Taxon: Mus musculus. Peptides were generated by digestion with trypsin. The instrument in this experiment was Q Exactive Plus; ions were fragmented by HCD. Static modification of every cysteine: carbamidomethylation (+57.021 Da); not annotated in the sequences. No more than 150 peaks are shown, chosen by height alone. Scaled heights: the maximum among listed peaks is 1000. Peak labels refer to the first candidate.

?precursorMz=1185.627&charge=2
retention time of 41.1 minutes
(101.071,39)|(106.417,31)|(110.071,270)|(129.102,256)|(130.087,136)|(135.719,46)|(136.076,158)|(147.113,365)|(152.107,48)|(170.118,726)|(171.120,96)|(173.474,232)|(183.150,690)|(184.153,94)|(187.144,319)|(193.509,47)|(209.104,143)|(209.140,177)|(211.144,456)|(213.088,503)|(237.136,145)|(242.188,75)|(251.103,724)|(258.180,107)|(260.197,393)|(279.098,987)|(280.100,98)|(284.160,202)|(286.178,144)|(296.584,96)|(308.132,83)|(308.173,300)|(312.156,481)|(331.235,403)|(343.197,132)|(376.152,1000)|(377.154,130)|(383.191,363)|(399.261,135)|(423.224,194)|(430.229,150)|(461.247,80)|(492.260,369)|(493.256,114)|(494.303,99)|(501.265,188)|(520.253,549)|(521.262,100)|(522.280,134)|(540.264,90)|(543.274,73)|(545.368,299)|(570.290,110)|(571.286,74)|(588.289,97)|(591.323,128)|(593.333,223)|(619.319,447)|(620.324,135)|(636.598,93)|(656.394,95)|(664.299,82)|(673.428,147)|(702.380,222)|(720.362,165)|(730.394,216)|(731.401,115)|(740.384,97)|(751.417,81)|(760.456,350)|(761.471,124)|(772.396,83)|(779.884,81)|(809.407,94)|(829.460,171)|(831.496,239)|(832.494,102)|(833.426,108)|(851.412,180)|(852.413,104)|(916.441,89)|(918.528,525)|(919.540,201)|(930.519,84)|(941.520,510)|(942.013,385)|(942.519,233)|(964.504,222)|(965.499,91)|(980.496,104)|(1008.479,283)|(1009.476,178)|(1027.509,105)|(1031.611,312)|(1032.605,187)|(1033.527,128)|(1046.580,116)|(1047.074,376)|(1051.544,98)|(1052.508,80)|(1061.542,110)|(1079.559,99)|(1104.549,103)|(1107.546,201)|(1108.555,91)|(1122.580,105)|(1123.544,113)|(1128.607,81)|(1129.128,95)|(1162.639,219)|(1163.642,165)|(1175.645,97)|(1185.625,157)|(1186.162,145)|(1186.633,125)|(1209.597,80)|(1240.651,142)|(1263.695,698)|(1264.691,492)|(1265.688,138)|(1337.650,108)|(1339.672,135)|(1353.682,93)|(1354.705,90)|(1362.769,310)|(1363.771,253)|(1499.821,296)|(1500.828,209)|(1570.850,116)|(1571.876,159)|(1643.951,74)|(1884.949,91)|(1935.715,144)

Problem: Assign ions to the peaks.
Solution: y1 at 147.113, y2 at 260.197, y3 at 331.235, y4 at 545.368, y5 at 673.428, y6 at 760.456, y7 at 831.496, y8 at 918.528, y9 at 1031.611, y10 at 1162.639, y11 at 1263.695, y12 at 1362.769, y13 at 1499.821, y14 at 1570.850, y17^2+ at 941.520, y19^2+ at 1046.580, b2 at 279.098, b3 at 376.152, b9 at 1008.479, b10 at 1107.546, y1-H2O at 129.102, y1-NH3 at 130.087, y2-H2O at 242.188, y5-NH3 at 656.394, a2 at 251.103, a10 at 1079.559, prec^2+ at 1185.625, int PL-CO at 183.150, int AH at 209.104, int HV-CO at 209.140, int PL at 211.144, int PD at 213.088, int HV at 237.136, int K[hydroxyisobutyryl]A-CO at 258.180, int K[hydroxyisobutyryl]A at 286.178, int VAH at 308.173, int PDV at 312.156, int QK[hydroxyisobutyryl] at 343.197, int PDVA at 383.191, int K[hydroxyisobutyryl]AL at 399.261, int PLPD at 423.224, int SQK[hydroxyisobutyryl] at 430.229, int ASQK[hydroxyisobutyryl] at 501.265, int PDVAH at 520.253, int PLPDVA at 593.333, int PDVAHV at 619.319, immonium Q at 101.071, immonium H at 110.071, immonium Y at 136.076, int PL-CO iso1 at 184.153, b2 iso1 at 280.100, b3 iso1 at 377.154, int PDVAH iso1 at 521.262, int PDVAHV iso1 at 620.324, y7 iso1 at 832.494, b9 iso1 at 1009.476, b10 iso1 at 1108.555, y10 iso1 at 1163.642, y11 iso1 at 1264.691, y11 iso2 at 1265.688, y12 iso1 at 1363.771, y13 iso1 at 1500.828

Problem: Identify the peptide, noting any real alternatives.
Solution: DYPLPDVAHVTMLSASQK[hydroxyisobutyryl]ALK (very likely, 90%)

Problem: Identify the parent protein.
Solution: Cytochrome c oxidase subunit 4 isoform 1, mitochondrial (Cox4i1, P19783), residues 43 to 63.

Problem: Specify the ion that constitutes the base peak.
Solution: m/z 376.152 is labelled b3, which refers to the first 3 residues (DYP), charge 1+.

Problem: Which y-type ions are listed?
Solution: y1, y2, y3, y4, y5, y6, y7, y8, y9, y10, y11, y12, y13, y14, y17 and y19.

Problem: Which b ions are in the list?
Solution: b2, b3, b9 and b10.